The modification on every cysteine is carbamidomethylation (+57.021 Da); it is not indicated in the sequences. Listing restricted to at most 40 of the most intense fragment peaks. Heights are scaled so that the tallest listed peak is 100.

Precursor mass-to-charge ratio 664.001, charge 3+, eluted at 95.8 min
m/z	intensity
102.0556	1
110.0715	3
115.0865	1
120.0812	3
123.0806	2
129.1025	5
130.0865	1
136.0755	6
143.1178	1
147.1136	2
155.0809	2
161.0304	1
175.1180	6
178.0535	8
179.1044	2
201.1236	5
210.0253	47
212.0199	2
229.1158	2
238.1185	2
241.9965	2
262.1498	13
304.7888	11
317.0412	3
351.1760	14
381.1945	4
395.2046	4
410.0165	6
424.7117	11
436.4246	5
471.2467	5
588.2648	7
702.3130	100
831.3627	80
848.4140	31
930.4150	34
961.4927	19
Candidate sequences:
* DLQKYEALVVEGGGGPDSR (0.99)
Modified residues: none
Theoretical neutral mass: 1988.9803 Da
Bond coverage: 9 of 18
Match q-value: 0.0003
Source protein: Transmembrane 9 superfamily member (CHLRE_12g494350v5, A0A2K3D1S0)
Position in protein: 351-369
Measured neutral mass: 1988.981 Da
Ions assigned:
102.0556 imm(E)
136.0755 imm(Y)
155.0809 internal GP
175.1180 y1
201.1236 a2
229.1158 b2
262.1498 y2
424.7117 b7^2+
588.2648 y6
702.3130 y8
831.3627 y9
848.4140 b7
930.4150 y10
961.4927 b8

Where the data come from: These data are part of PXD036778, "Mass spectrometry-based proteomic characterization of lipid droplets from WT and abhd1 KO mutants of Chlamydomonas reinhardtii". Sample: Chlamydomonas reinhardtii. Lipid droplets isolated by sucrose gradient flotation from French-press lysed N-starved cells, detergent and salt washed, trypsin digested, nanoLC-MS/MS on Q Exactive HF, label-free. The sample: material: isolated lipid droplets; treatment: nitrogen starvation; genotype: abhd1-2 knockout. The sample was digested using trypsin. The experiment used Q Exactive HF as its mass spectrometer.